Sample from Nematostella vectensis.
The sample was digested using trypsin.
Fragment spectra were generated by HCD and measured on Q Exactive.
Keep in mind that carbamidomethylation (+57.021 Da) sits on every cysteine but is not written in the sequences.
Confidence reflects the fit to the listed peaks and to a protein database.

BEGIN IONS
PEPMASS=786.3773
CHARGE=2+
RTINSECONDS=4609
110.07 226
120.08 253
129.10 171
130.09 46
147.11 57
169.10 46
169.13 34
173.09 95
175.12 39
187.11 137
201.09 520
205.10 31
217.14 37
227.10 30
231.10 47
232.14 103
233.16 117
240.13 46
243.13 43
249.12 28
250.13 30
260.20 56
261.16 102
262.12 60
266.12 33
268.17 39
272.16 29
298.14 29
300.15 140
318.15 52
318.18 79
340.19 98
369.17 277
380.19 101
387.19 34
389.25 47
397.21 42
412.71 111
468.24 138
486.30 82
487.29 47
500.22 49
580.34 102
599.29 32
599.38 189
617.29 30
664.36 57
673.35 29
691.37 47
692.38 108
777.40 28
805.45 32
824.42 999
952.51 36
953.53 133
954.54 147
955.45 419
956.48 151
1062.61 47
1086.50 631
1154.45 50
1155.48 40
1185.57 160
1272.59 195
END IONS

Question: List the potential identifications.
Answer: AEVSVMMPMNIHGR
Est. probability: 0.99
Next best: none in contention

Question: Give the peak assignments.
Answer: 110.07 [imm. H] | 169.10 [int(VS-18)] | 173.09 [a2] | 175.12 [y1] | 187.11 [int(VS)] | 201.09 [b2] | 232.14 [y2] | 272.16 [a3] | 300.15 [b3] | 318.15 [int(SVM)] | 369.17 [b4-18] | 387.19 [b4] | 412.71 [y7^2] | 468.24 [b5-18] | 599.29 [b6-18] | 617.29 [b6] | 824.42 [y7] | 955.45 [y8] | 1086.50 [y9] | 1185.57 [y10] | 1272.59 [y11]

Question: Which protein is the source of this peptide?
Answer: Uncharacterized protein (NEMVEDRAFT_v1g241065, A7RVX8), residues 494 to 507; the same sequence is also encoded elsewhere (other genes: 1).

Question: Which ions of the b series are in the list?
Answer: b2, b3, b4 and b6.